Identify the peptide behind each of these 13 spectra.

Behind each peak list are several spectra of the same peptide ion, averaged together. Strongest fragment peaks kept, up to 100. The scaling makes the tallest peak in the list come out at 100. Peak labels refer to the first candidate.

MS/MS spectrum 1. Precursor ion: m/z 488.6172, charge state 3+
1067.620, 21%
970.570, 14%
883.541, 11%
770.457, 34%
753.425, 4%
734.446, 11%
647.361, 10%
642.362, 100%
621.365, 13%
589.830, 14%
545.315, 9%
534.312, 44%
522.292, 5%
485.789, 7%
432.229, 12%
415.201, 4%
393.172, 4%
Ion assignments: 642.362 y5, 534.312 y9²⁺, 770.457 y6, 1067.620 y9, 970.570 y8, 589.830 y10-H2O²⁺, 432.229 y3, 883.541 y7, 647.361 y11²⁺, 545.315 y4, 485.789 y8²⁺, 753.425 y6-NH3, 415.201 y3-NH3
Best hit: GLPEPSIKPIWAR
Conf.: 99%

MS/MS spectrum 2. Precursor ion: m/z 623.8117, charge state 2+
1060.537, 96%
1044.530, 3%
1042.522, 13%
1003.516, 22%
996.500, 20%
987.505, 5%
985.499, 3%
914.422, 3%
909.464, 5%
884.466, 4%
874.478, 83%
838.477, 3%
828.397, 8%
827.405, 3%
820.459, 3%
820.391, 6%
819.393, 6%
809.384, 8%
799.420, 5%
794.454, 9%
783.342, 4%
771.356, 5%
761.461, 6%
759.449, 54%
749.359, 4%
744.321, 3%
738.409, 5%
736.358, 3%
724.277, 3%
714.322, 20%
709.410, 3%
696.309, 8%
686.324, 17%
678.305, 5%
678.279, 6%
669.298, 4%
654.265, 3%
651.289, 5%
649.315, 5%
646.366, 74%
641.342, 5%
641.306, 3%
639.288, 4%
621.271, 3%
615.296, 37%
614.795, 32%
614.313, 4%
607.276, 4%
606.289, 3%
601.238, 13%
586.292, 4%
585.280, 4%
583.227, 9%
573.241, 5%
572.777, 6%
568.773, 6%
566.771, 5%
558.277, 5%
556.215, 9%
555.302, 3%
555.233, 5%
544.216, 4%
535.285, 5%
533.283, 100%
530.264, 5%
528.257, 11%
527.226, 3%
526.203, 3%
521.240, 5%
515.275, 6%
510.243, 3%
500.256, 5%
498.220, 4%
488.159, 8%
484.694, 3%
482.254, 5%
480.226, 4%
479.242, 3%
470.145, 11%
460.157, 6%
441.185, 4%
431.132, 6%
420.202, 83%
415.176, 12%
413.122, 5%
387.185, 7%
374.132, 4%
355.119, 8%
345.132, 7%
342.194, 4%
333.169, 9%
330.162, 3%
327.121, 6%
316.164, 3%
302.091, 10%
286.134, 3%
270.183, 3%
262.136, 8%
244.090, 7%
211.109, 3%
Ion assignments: 533.283 y5, 1060.537 y10, 874.478 y8, 420.202 y4, 646.366 y6, 759.449 y7, 615.296 precursor-NH3²⁺, 614.795 precursor-H2O²⁺, 1003.516 y9, 714.322 b7, 686.324 a7, 1042.522 y10-H2O, 601.238 b6, 415.176 internal GEDL, 470.145 b5-H2O, 302.091 internal GED, 583.227 b6-H2O, 333.169 y3, 809.384 b8-H2O, 696.309 b7-H2O, 355.119 b4-H2O, 488.159 b5, 262.136 y2, 244.090 b3, 387.185 internal ISAD, 431.132 internal EGED, 515.275 y5-H2O, 460.157 a5, 799.420 a8, 573.241 a6, 342.194 internal DLL, 586.292 y11-H2O²⁺, 914.422 b9, 827.405 b8
Best hit: GEGEDLLISADK
Conf.: 99%

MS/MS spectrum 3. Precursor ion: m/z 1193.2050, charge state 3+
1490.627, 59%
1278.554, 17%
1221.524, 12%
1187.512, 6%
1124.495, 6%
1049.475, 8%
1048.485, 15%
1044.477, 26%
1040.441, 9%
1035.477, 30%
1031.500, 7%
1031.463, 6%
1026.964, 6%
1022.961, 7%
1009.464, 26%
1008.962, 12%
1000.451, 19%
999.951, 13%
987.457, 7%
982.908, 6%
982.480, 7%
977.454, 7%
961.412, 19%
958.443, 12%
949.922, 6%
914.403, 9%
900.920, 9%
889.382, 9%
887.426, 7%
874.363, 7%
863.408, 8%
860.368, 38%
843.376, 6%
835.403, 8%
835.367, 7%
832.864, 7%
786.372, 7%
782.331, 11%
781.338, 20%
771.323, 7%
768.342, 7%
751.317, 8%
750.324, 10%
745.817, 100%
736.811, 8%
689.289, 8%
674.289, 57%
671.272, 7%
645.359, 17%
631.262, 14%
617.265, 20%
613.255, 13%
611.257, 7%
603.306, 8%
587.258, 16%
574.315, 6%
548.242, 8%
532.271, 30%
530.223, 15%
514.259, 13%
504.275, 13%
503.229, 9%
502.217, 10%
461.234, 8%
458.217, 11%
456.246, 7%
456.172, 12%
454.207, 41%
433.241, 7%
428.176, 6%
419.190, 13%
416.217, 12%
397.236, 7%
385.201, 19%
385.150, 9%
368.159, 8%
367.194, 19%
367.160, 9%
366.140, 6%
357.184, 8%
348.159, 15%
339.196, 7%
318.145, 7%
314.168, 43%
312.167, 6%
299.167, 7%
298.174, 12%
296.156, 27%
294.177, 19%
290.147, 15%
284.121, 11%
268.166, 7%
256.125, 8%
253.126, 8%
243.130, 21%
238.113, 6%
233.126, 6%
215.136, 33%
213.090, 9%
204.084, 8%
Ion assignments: 745.817 y12²⁺, 1490.627 y12, 674.289 y5, 314.168 b3, 454.207 y3, 860.368 y6, 215.136 a2, 532.271 b5, 1035.477 b20-H2O²⁺, 296.156 b3-H2O, 1009.464 b19²⁺+i, 1044.477 b20²⁺, 243.130 b2, 617.265 y4, 781.338 y13²⁺, 367.194 b4-H2O, 385.201 b4, 961.412 y7, 294.177 y2, 1000.451 b19-NH3²⁺, 645.359 b6, 1278.554 y10, 290.147 internal AAF, 530.223 internal PDGPY, 631.262 y10-NH3²⁺, 514.259 b5-H2O, 419.190 internal GPYT, 999.951 b19-H2O²⁺, 504.275 a5, 1221.524 y9, 958.443 b18²⁺, 1008.962 b19²⁺, 284.121 internal APD, 367.160 internal PDGP, 889.382 y15²⁺, 900.920 b17²⁺, 548.242 internal PYTW, 736.811 y12-H2O²⁺, 368.159 internal HET, 611.257 y9²⁺, 318.145 internal GPY, 1187.512 precursor-NH3³⁺, 1124.495 y8, 949.922 b18-NH3²⁺
Best hit: ELAAFLAQTSHETTGGWDTAPDGPYTWGYC(+57.02)FK
Conf.: 99%

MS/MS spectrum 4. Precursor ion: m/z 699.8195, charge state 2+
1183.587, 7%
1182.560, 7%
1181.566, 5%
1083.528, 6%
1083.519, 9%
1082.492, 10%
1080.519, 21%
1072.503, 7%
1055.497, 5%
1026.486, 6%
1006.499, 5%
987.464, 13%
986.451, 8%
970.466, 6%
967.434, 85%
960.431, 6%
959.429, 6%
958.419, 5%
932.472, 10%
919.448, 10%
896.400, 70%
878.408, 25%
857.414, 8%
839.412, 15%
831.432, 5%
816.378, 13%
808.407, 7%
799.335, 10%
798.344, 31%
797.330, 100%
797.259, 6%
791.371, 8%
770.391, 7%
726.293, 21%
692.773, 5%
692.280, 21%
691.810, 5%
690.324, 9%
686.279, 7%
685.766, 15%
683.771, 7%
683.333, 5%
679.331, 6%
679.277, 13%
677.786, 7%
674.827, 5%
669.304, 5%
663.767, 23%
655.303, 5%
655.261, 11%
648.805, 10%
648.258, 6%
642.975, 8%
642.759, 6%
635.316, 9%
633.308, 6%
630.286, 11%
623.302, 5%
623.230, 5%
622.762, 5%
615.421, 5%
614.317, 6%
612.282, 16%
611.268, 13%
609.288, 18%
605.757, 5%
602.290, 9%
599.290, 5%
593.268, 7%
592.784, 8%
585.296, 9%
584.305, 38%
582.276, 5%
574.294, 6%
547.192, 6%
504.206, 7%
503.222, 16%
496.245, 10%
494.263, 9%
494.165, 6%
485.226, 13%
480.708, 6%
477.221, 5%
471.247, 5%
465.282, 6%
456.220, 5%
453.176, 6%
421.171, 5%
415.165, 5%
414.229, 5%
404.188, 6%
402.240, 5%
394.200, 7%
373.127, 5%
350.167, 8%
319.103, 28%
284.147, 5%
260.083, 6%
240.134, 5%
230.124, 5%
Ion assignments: 797.330 y7, 967.434 y9, 896.400 y8, 798.344 y7+i, 319.103 b3, 726.293 y6, 1080.519 y10, 503.222 b5, 611.268 y5, 799.335 y7+2i, 496.245 y4, 602.290 b6, 1182.560 y11+i, 574.294 a6, 582.276 y11-H2O²⁺, 1181.566 y11
Best hit: GC(+57.02)TLAVADDSSFR
Conf.: 99%

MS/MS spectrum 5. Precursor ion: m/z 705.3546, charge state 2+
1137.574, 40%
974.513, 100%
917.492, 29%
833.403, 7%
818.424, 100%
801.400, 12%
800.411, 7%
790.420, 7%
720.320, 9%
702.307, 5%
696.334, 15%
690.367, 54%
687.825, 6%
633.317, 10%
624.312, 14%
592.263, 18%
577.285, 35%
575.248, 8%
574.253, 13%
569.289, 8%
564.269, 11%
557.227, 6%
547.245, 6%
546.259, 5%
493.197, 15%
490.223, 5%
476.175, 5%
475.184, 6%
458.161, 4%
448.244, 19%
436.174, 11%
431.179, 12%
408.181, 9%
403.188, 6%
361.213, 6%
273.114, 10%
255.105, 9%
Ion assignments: 818.424 y7, 974.513 y9, 690.367 y6, 1137.574 y10, 577.285 y5, 917.492 y8, 448.244 y4, 592.263 b6, 696.334 precursor-H2O²⁺, 493.197 b5, 624.312 y11-H2O²⁺, 574.253 b6-H2O, 801.400 y7-NH3, 564.269 a6, 436.174 b4, 273.114 b3, 633.317 y11²⁺, 720.320 b7, 255.105 b3-H2O, 408.181 a4, 569.289 y10²⁺, 575.248 b6-H2O+i, 833.403 b8, 800.411 y7-H2O, 475.184 b5-H2O, 361.213 y3, 476.175 b5-NH3, 702.307 b7-H2O
Best hit: GSQYGVQLESSVR
Conf.: 99%

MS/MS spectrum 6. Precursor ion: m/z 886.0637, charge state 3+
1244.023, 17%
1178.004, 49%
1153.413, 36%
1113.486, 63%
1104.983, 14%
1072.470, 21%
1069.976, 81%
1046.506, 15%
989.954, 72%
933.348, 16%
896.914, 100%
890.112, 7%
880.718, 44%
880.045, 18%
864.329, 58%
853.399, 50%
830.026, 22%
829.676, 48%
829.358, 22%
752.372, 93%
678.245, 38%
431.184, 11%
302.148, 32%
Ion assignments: 896.914 y16²⁺, 752.372 y13²⁺, 1069.976 y18²⁺, 989.954 y17²⁺, 1113.486 y19²⁺, 864.329 b7, 853.399 y15²⁺, 1178.004 y20²⁺, 678.245 b6, 1153.413 b10, 302.148 b3, 829.358 y21³⁺, 880.045 precursor-H2O³⁺, 933.348 b8-H2O, 1104.983 y19-NH3²⁺
Best hit: GLMESC(+57.02)WSSDPAERPSFTDISQR
Conf.: 90%

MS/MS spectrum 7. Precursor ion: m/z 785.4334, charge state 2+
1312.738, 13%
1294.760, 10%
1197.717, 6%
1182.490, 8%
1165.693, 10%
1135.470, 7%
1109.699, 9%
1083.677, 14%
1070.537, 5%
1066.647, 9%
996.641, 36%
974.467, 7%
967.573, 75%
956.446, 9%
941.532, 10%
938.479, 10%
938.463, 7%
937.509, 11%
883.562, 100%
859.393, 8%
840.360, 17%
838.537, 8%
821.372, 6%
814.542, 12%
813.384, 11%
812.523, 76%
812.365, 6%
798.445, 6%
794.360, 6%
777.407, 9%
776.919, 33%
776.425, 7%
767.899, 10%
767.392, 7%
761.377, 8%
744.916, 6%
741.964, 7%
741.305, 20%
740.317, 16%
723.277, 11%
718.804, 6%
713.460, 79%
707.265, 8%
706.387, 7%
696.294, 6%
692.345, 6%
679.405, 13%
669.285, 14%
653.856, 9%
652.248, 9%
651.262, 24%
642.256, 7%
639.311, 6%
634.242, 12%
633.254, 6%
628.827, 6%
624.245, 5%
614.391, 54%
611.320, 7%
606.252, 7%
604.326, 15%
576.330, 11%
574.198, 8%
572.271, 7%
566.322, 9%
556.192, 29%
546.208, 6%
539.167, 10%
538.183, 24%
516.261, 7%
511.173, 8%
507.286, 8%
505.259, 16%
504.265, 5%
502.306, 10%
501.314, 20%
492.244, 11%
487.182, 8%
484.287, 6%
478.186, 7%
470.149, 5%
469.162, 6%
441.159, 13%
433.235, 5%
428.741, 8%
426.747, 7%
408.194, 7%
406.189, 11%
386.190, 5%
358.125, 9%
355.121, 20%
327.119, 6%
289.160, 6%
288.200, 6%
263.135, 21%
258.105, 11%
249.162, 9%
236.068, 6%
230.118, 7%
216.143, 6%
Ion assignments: 883.562 y8, 713.460 y6, 812.523 y7, 614.391 y5, 996.641 y9, 776.919 precursor-NH3²⁺, 556.192 b5-H2O, 501.314 y4, 741.305 b7-NH3, 355.121 b3-H2O, 840.360 b8-NH3, 740.317 b7-H2O, 1083.677 y10, 669.285 b6-H2O, 1312.738 y12, 258.105 b2, 956.446 b9, 358.125 internal QDN, 1066.647 y10-NH3, 574.198 b5, 776.425 precursor-H2O²⁺, 288.200 y2, 546.208 a5, 484.287 y4-NH3, 1197.717 y11, 469.162 b4-H2O, 470.149 b4-NH3
Best hit: EQDNSLAVVLNVLR
Conf.: 99%

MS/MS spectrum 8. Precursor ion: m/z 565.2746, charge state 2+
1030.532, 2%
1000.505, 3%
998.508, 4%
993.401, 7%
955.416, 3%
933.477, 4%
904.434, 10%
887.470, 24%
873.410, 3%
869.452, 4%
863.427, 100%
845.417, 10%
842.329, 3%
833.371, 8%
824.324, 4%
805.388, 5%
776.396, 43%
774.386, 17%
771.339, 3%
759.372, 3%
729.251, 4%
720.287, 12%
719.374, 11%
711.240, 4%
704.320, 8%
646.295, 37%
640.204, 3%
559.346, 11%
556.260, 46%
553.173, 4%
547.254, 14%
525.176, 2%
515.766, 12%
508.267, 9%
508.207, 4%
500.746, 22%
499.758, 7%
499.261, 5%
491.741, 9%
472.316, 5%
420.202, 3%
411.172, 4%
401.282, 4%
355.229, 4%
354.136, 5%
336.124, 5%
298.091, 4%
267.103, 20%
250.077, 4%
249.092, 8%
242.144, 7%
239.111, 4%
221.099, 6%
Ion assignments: 863.427 y8, 556.260 precursor-H2O²⁺, 776.396 y7, 500.746 y9²⁺, 267.103 b2, 719.374 y6, 559.346 y5, 845.417 y8-H2O, 491.741 y9-H2O²⁺, 249.092 b2-H2O, 336.124 b3-H2O, 354.136 b3, 472.316 y4, 729.251 b7, 239.111 a2, 824.324 b8-H2O, 401.282 y3, 711.240 b7-H2O, 553.173 b5-H2O, 640.204 b6-H2O, 759.372 y7-NH3, 955.416 b9, 842.329 b8
Best hit: EHSGC(+57.02)SALLR
Conf.: 99%

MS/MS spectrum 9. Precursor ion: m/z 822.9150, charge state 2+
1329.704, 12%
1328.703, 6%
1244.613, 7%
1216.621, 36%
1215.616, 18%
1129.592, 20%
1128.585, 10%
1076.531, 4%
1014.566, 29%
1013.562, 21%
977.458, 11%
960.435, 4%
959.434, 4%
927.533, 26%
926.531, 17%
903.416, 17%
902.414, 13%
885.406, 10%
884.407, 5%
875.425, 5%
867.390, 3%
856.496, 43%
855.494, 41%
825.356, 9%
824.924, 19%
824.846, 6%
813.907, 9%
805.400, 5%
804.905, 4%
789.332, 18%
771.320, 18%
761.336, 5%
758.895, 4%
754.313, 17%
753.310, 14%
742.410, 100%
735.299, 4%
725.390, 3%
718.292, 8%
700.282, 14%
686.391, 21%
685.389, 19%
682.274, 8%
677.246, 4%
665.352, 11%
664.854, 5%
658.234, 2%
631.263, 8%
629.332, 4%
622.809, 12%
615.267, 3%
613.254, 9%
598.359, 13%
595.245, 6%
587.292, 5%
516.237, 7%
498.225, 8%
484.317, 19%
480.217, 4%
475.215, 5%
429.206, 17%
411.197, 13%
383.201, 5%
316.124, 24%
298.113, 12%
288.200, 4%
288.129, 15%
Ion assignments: 856.496 y8, 1216.621 y12, 1014.566 y10, 927.533 y9, 316.124 b2, 686.391 y6, 1129.592 y11, 484.317 y4, 789.332 b7, 771.320 b7-H2O, 429.206 b3, 288.129 a2, 700.282 b6-H2O, 411.197 b3-H2O, 902.414 b8, 1329.704 y13, 298.113 b2-H2O, 665.352 y13²⁺, 613.254 b5-H2O, 813.907 precursor-H2O²⁺, 631.263 b5, 718.292 b6, 498.225 b4-H2O, 516.237 b4, 761.336 a7, 884.407 b8-H2O, 288.200 y2, 960.435 b9+i, 959.434 b9, 725.390 y7-H2O
Best hit: EWLSDSAIGSN(+0.98)PVLR
Conf.: 99%

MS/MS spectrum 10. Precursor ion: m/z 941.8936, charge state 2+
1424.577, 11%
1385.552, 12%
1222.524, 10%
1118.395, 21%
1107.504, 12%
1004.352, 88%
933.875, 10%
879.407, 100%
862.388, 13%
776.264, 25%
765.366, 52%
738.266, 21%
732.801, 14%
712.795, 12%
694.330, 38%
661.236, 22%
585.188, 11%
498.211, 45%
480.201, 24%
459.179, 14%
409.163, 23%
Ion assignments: 879.407 b9, 1004.352 y9, 765.366 b8, 498.211 b5, 694.330 b7, 776.264 y7, 480.201 b5-H2O, 409.163 b4-H2O, 661.236 y6, 1118.395 y10, 459.179 y4, 862.388 b9-NH3, 1107.504 b11, 1385.552 y13, 1424.577 b14, 1222.524 b12
Best hit: EPEAAPVANPMDN(+0.98)SGYGY
Conf.: 90%

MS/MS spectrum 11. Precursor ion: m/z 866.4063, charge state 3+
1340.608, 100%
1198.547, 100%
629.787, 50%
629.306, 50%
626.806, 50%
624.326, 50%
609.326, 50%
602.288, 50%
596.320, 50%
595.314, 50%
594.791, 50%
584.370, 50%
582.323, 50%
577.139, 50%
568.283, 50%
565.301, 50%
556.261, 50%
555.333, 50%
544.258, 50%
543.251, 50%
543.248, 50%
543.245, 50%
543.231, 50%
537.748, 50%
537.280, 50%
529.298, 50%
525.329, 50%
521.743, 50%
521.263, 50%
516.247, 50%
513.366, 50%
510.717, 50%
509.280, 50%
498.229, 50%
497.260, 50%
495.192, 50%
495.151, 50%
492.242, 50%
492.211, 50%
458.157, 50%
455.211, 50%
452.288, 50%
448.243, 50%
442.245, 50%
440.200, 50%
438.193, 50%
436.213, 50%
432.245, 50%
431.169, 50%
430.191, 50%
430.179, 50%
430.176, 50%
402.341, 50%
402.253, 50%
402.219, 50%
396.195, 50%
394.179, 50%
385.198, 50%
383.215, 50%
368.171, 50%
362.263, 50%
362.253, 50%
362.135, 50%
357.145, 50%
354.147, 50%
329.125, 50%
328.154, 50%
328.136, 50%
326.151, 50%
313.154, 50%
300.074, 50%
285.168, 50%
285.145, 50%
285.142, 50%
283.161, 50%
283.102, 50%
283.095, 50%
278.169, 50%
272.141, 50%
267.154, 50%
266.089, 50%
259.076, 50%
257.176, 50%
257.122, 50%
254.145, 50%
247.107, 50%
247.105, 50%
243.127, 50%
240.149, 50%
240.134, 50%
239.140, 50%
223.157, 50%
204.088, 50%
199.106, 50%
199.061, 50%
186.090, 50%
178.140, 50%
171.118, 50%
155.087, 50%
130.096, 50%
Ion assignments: 1340.608 b13, 272.141 b4²⁺, 430.176 b3, 436.213 b8²⁺, 521.263 b10²⁺, 521.743 y9-NH3²⁺, 543.251 b4, 595.314 y5, 624.326 b5-H2O, 629.306 y11²⁺
Best hit: EYHLVDGGVAANNPTM(+15.99)VAM(+15.99)SM(+15.99)LTK
Conf.: 90%

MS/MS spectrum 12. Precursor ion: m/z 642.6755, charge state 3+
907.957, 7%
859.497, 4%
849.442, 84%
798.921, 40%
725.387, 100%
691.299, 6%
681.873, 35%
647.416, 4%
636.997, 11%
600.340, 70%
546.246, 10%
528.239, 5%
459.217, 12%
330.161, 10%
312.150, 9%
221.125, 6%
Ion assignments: 725.387 y12²⁺, 849.442 y14²⁺, 600.340 y10²⁺, 798.921 y13²⁺, 681.873 y11²⁺, 459.217 b4-H2O, 636.997 precursor-NH3³⁺, 546.246 b5-H2O, 330.161 b3, 312.150 b3-H2O, 647.416 y5, 859.497 y7
Best hit: EVTFSYPSRPDVIIFR
Conf.: 90%

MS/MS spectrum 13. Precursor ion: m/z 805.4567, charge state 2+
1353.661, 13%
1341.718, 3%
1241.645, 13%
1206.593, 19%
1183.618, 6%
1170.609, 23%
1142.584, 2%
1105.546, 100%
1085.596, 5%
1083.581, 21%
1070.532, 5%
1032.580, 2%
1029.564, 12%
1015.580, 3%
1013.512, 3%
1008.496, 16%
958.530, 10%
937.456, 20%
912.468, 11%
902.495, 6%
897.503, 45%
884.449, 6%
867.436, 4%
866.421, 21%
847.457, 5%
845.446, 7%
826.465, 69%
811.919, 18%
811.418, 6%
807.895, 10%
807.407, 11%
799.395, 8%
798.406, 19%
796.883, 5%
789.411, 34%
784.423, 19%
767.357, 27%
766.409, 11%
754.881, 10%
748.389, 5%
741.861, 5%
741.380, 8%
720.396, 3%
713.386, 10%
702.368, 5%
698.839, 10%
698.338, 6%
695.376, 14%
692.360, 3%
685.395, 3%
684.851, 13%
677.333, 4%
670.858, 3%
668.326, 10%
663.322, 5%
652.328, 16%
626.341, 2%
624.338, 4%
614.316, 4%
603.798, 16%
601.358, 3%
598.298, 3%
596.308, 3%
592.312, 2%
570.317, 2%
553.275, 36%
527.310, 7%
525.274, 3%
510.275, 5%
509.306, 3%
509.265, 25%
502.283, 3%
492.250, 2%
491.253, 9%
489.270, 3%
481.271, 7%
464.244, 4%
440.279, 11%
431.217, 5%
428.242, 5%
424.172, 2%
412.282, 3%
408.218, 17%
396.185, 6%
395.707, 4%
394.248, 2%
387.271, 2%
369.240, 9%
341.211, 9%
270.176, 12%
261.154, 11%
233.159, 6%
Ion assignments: 826.465 y7, 897.503 y8, 1170.609 y10, 1083.581 y9, 1206.593 b12-NH3, 784.423 b8, 695.376 b7-H2O, 1241.645 y11, 270.176 b3, 440.279 b5, 766.409 b8-H2O, 713.386 b7, 369.240 b4, 527.310 b6, 685.395 a7, 720.396 y13²⁺, 670.858 y12²⁺, 601.358 y5, 509.306 b6-H2O, 412.282 a5, 502.283 y4, 387.271 y3
Best hit: GLVVASWAPQVDVLR
Conf.: 99%

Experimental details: The biological material was derived from Zea mays. Ion dissociation was performed by CID.